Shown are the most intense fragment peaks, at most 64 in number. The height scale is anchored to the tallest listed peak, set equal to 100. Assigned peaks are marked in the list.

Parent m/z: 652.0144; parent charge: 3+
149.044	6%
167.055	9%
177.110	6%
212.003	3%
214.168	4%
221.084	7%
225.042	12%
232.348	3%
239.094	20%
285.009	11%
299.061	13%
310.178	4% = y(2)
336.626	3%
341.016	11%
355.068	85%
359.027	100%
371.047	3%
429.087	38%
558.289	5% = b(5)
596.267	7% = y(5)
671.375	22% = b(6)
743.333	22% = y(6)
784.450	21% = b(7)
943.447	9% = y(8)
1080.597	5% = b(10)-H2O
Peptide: KSVDQLIVQSLFGDNYK
Match confidence: good
Elemental formula: C88H140N22O28 | Calculated mass: 1953.0207 Da | Mass error: +0.3 ppm | Cleavages seen: 7 of 16 | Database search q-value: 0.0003 | Measured neutral mass: 1953.021 Da

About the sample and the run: The sample analysed here came from Flavobacterium johnsoniae. The sample: strain: CJ1827 (streptomycin-resistant derivative of ATCC 17061); material: cell lysate; medium: Casitone Yeast Extract (CYE); extract: anti-GFP co-immunoprecipitation after DSSO cross-linking. Proteolysis: trypsin. For these measurements the instrument was Q Exactive Plus. Fragments with a clear isotope pattern were recalculated as singly charged ions.